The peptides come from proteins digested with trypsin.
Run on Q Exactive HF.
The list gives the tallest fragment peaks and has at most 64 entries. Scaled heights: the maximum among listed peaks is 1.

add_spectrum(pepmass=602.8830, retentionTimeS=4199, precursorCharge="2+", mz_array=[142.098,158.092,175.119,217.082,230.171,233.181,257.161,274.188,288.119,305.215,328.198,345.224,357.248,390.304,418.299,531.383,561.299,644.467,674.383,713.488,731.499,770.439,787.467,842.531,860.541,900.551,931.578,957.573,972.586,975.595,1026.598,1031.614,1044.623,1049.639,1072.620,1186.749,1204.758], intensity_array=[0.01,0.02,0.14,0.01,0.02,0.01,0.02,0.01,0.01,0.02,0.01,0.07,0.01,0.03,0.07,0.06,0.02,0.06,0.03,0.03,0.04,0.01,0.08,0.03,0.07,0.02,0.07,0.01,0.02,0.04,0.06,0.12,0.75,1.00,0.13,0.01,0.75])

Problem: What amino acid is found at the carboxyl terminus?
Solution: The residue is arginine (R).

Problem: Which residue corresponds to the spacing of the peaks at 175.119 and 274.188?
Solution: Gap 99.069: valine (V), residue mass 99.068.

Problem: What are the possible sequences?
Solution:
#1 [+304.2071]-ILLSEAVR (confidence 99%)

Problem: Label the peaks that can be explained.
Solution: 175.119: y1; 274.188: y2; 345.224: y3; 561.299: y5; 674.383: y6; 787.467: y7; 418.299: b1; 531.383: b2; 644.467: b3; 731.499: b4; 860.541: b5; 931.578: b6; 158.092: y1-NH3; 257.161: y2-NH3; 328.198: y3-NH3; 770.439: y7-NH3; 713.488: b4-H2O; 842.531: b5-H2O; 390.304: a1; 1204.758: precursor; 288.119: internal SEA; 305.215: whole tag

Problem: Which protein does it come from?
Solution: Atlastin-1 (Atl1, Q6PST4), residues 56 to 63 (other genes whose proteins hold it: 1).

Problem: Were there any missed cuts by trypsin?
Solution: The peptide contains none.

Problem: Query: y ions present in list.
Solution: y1, y2, y3, y5, y6 and y7.